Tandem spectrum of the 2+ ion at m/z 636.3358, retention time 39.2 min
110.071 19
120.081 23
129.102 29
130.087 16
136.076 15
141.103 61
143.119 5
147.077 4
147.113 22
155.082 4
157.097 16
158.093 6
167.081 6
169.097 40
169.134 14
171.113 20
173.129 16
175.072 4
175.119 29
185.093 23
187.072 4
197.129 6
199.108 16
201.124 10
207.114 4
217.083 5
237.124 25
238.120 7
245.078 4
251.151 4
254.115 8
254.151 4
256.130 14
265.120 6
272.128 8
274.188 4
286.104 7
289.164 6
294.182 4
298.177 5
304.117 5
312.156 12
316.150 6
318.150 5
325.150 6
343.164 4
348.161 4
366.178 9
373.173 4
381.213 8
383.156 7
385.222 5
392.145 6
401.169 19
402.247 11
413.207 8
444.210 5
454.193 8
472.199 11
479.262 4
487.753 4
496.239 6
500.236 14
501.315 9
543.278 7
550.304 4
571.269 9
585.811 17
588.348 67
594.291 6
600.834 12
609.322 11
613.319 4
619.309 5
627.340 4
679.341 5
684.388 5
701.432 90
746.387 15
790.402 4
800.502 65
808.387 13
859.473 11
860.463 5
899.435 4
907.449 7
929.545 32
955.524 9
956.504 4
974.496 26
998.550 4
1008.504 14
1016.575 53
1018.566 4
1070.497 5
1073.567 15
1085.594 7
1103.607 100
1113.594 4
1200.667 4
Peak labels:
* 147.11 = y(1) +K
* 294.18 = y(2) +F
* 381.21 = y(3) +S
* 496.24 = y(4) +D
* 609.32 = y(5) +L
* 746.39 = y(6) +H
* 859.47 = y(7) +L
* 974.50 = y(8) +D
* 487.75 = y(8)++
* 1073.57 = y(9) +V
* 585.81 = y(10)++ +P
* 199.11 = b(2) +TP
* 298.18 = b(3) +V
* 413.21 = b(4) +D
* 129.10 = y(1)-H2O
* 130.09 = y(1)-NH3
* 171.11 = a(2)
* 627.34 = prec-H2O++
* 110.07 = imm. H
* 120.08 = imm. F
ID: TPVDLHLDSFK, confident, 99%
Molecular formula: C58H90N14O18; Precursor error: +1.0 ppm; Share of listed intensity explained: 21%; Bonds covered: 10 of 10; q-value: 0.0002; Measured neutral mass: 1270.657 Da; Order not shown by the fragments: none

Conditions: The enzyme used for digestion was trypsin. Acquired with HCD fragmentation.